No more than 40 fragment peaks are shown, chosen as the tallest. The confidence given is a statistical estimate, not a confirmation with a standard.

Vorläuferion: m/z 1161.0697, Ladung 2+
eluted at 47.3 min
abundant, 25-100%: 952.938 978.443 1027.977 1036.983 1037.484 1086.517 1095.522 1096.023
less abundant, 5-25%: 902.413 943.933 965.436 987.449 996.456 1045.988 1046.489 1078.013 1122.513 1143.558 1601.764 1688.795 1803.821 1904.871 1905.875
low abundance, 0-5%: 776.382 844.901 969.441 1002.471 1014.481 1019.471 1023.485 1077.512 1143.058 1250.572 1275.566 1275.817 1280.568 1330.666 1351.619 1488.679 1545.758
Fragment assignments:
776.382,b7
844.901,b15^2
902.413,b16^2
943.933,b17-H2O^2
952.938,b17^2
987.449,b18-H2O^2
996.456,b18^2
1036.983,b19-H2O^2
1037.484,b19-NH3^2
1045.988,b19^2
1046.489,b19^2+i
1086.517,b20-H2O^2
1095.522,b20^2
1096.023,b20^2+i
1122.513,b10
1250.572,b11
1330.666,y12
1351.619,b12
1488.679,b13
1545.758,y14
1601.764,b14
1688.795,b15
1803.821,b16
1904.871,b17
1905.875,b17+i
Sequence: ALYDAELSQMQTHISDTSVVL
Match confidence: very strong, 99%
Close rivals: none
Mods: none
Elemental formula: C100H161N25O36S
Calculated monoisotopic mass: 2320.1257 Da
Mass error: -0.4 ppm
Explained intensity: 81%
Measured neutral mass: 2320.125 Da
Stretches of unproven order: A1-L7, S8-Q9

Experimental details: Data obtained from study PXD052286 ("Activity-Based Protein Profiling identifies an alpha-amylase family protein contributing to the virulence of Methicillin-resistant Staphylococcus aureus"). Derived from Staphylococcus aureus. Recorded for this sample: strain: USA300 JE2; material: cells; medium: tryptic soy agar with 100 mM MgCl2; time: 24 h growth; extract: streptavidin enrichment of probe-labelled proteins. Protein digestion was performed with trypsin. The peptide ions were fragmented by CID; the mass spectrometer was LTQ Orbitrap.